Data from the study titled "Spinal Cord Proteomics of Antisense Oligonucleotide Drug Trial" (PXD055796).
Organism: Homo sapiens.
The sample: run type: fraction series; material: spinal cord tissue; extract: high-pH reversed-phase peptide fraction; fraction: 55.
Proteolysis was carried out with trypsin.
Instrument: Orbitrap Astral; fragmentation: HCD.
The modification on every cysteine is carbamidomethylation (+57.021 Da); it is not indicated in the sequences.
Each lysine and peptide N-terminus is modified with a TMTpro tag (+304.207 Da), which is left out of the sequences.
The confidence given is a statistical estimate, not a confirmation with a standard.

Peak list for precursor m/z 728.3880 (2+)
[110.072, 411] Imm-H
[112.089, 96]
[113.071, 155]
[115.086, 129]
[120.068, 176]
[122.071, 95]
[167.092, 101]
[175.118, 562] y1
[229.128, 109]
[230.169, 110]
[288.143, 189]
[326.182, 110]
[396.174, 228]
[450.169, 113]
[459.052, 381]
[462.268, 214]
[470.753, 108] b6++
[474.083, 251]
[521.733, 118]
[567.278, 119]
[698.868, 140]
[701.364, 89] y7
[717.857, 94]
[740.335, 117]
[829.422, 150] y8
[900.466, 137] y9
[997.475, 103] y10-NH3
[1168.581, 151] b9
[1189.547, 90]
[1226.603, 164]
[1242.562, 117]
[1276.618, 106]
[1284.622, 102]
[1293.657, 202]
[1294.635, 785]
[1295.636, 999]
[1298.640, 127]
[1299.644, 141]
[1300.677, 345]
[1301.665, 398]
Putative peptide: HNAQGQGNGLR
Estimated probability: 0.99
Next best: none
Molecular formula: C53[13C]7H99N21[15N]2O19
Monoisotopic mass: 1454.7663 Da
Precursor error: -3.3 ppm
Cleavages seen: 6 of 10
Organism: Homo sapiens
Order not shown by the fragments: H1-N2, G5-Q6, G7-G9